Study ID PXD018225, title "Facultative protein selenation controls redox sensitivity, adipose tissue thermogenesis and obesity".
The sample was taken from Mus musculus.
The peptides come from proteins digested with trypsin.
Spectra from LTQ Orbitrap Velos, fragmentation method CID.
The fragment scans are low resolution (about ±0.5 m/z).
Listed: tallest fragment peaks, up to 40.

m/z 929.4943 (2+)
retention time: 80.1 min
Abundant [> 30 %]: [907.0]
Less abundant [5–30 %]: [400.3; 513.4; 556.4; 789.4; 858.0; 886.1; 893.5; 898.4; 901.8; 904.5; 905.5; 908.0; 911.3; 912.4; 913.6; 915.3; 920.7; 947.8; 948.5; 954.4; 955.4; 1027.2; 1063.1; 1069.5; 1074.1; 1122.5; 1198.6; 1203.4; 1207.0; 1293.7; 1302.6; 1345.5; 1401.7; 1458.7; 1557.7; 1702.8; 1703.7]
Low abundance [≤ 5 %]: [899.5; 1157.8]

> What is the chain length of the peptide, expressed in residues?
The peptide has 14 residues.

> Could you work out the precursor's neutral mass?
Neutral mass: 1856.974 Da; formula: (m/z − 1.00728) × 2.

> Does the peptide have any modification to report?
Yes, the peptide is modified: a TMT 6/10/11-plex tag on the N-terminus and N-ethylmaleimide on C7.

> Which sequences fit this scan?
(tmt)-AVIFEDC(nem)AVPVANR
Confidence: almost certain, 99%

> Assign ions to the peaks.
400.3	b2
513.4	b3
556.4	y5
789.4	b5
904.5	b6
905.5	b6 isotope
920.7	parent-H2O++
954.4	y8
955.4	y8 isotope
1069.5	y9
1198.6	y10
1203.4	b8
1302.6	b9
1345.5	y11
1458.7	y12
1557.7	y13

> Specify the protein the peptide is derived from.
Isobutyryl-CoA dehydrogenase, mitochondrial (Acad8, Q9D7B6), residues 243 to 256.